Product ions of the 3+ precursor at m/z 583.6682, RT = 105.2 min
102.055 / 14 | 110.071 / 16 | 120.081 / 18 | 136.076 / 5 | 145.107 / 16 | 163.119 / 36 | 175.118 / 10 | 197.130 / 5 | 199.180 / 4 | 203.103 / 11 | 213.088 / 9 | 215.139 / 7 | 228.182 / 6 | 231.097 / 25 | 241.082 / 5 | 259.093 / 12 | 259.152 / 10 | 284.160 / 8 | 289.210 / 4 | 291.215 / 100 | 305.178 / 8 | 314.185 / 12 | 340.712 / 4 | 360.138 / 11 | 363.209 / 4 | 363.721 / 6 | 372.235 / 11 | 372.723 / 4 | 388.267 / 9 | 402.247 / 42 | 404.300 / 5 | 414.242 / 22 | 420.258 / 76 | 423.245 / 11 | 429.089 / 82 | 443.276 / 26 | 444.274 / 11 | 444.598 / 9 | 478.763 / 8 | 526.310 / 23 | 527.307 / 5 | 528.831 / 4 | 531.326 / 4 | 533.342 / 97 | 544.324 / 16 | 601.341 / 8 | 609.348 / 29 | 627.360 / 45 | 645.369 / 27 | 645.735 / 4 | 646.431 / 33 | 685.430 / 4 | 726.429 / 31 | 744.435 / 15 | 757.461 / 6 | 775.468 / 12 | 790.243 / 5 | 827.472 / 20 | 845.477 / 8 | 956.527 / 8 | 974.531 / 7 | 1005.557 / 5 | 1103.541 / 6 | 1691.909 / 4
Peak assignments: 102.055: immonium E, 203.103: int. TT, 213.088: int. TE-H2O, 231.097: int. TE, 241.082: int. EE-H2O, 259.093: int. EE, 259.152: b1+, 291.215: y1+, 360.138: int. TEE, 372.235: b2+, 402.247: y2-H2O+, 420.258: y2+, 443.276: b3+, 526.310: b4-H2O+, 533.342: y3+, 544.324: b4+, 627.360: b5-H2O+, 645.369: b5+, 646.431: y4+, 726.429: b6-H2O+, 744.435: b6+, 757.461: y5-H2O+, 775.468: y5+, 827.472: b7-H2O+, 845.477: b7+, 956.527: b8-H2O+, 974.531: b8+, 1005.557: y7+
Assignment: [iTRAQ4plex]-NLATTVTEEILEK[iTRAQ4plex]
Match probability: 99%
Chemical formula: C71[13C]6H133N17[15N]2O26 | Explained intensity: 64% | Bond coverage: 12 of 12 | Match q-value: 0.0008 | Protein: Heterogeneous nuclear ribonucleoprotein R (HNRNPR, O43390) | Protein positions: 347-359 | Organism: Homo sapiens | Residues whose order the peaks leave open: none

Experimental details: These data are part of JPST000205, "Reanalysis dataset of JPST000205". Sampled organism(s): Homo sapiens. Sample details: strain: HCT116; material: cells; health: colorectal cancer; itraq mix: metastatic clone (116, 117) vs non-metastatic parent clone (114, 115). For digestion, trypsin was used. Note that the instrument was LTQ Orbitrap Velos.